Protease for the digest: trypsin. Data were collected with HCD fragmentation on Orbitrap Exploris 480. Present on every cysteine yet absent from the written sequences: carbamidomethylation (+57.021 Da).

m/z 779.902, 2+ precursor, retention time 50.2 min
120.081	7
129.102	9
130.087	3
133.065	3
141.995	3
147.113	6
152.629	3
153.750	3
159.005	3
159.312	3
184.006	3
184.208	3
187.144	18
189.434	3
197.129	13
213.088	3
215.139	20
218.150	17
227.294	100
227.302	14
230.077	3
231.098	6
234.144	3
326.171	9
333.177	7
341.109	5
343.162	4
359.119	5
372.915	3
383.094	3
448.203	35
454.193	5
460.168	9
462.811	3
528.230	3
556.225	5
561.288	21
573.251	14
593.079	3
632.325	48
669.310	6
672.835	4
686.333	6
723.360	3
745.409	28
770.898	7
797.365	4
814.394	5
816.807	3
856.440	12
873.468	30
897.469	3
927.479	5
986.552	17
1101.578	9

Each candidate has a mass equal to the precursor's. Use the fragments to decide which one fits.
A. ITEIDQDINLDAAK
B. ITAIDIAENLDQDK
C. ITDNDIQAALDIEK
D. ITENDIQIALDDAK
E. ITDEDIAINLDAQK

Choice D (ITENDIQIALDDAK). Count of matched b and y ions: 5 for A, 4 for B, 4 for C, 17 for D and 4 for E.

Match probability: 99%
Interpreted peaks: 632.325 is y(6); 448.203 is y(4); 873.468 is y(8); 745.409 is y(7); 561.288 is y(5); 215.139 is b(2); 187.144 is a(2); 218.150 is y(2); 986.552 is y(9); 573.251 is b(5); 197.129 is b(2)-H2O; 856.440 is y(8)-NH3; 460.168 is internal TEND; 326.171 is b(3)-H2O; 129.102 is y(1)-H2O; 1101.578 is y(10); 770.898 is parent-H2O^2; 333.177 is y(3); 686.333 is b(6); 147.113 is y(1); 669.310 is b(6)-NH3; 231.098 is internal TE; 341.109 is internal END-H2O; 556.225 is b(5)-NH3; 814.394 is b(7); 359.119 is internal END; 927.479 is b(8); 672.835 is y(12)^2; 797.365 is b(7)-NH3; 343.162 is internal NDI; 213.088 is internal TE-H2O; 130.087 is y(1)-NH3; 723.360 is y(13)^2; 230.077 is internal ND